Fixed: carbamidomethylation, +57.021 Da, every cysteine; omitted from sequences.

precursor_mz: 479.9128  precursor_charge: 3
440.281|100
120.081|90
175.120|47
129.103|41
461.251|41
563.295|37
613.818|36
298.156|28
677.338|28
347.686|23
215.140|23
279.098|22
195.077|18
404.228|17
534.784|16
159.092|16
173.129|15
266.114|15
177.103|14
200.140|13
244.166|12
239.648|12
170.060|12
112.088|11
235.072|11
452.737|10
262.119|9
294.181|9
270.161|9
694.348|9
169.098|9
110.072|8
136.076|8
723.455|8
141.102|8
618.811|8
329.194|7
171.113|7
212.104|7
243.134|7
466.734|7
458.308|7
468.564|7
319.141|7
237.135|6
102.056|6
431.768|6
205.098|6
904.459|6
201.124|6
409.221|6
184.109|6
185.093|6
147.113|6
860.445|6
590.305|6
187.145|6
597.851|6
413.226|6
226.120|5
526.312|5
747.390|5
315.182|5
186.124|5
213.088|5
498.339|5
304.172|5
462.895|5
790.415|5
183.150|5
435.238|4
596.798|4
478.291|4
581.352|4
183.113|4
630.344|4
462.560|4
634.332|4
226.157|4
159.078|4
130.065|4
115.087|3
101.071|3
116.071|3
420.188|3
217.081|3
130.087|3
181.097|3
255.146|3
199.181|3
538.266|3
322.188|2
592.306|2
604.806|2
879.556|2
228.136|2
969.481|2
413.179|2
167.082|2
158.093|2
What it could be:
#1 NPTGFNISEFRR (99%)
Formula: C63H96N20O19
Theoretical neutral mass: 1436.7161 Da
Error: +0.4 ppm
Matched intensity: 41%
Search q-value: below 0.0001
Taxon: Neurospora crassa
Precursor neutral mass: 1436.717 Da
Order not fixed by the main ion series: N1-P2, F10-R11
Peak annotations: [(102.056, "E immonium"), (112.088, "R-NH3 immonium"), (120.081, "F immonium"), (158.093, "y1-NH3"), (175.120, "y1"), (184.109, "a2"), (195.077, "b2-NH3"), (212.104, "b2"), (239.648, "y3^2+"), (304.172, "y4^2+"), (319.141, "int. GFN"), (347.686, "y5^2+"), (404.228, "y6^2+"), (420.188, "int. TGFN"), (452.737, "y7-NH3^2+"), (461.251, "y7^2+"), (478.291, "y3"), (534.784, "y8^2+"), (563.295, "y9^2+"), (590.305, "y4-NH3"), (604.806, "y10-H2O^2+"), (613.818, "y10^2+"), (677.338, "y5-NH3"), (790.415, "y6-NH3"), (904.459, "y7-NH3")]

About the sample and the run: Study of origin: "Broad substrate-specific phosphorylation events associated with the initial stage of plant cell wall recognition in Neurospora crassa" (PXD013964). organism=Neurospora crassa. The sample: strain: FGSC 2489; genotype: wild type; medium: Vogel's salts, pre-grown on 2% sucrose; treatment: D-xylose; dose: 2 mM; time: 2 minute. The protease used was trypsin. The mass spectrometer used for acquisition was Q Exactive.